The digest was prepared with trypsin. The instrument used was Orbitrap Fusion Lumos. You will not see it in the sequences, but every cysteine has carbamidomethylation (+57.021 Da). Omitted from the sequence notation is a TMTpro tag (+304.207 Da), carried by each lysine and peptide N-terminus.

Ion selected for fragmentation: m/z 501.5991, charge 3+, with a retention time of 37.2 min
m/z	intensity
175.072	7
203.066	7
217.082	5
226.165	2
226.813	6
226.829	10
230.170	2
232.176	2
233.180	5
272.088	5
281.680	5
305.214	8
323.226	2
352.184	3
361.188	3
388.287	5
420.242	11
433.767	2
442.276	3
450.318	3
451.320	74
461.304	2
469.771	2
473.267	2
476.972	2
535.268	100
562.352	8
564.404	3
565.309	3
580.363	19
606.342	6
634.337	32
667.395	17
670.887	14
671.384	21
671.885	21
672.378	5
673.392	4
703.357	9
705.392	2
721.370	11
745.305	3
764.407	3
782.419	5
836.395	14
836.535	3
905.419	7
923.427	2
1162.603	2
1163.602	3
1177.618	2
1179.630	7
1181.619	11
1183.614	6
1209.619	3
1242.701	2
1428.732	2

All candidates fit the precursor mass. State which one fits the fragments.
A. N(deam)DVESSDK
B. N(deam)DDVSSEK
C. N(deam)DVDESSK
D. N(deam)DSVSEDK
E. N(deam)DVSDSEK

Which one? E, N(deam)DVSDSEK. b and y ions that find a matching peak: 5 for A, 8 for B, 5 for C, 6 for D and 11 for E.

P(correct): 99%
Labelled peaks:
- 535.268: b2
- 451.320: y1
- 634.337: b3
- 580.363: y2
- 667.395: y3
- 836.395: b5
- 721.370: b4
- 420.242: b1
- 703.357: b4-H2O
- 562.352: y2-H2O
- 305.214: whole tag
- 175.072: internal SD-CO
- 905.419: b6-H2O
- 203.066: internal SD
- 606.342: a3
- 217.082: internal SE
- 281.680: y2-H2O(2+)
- 782.419: y4
- 764.407: y4-H2O
- 923.427: b6
- 226.165: y1(2+)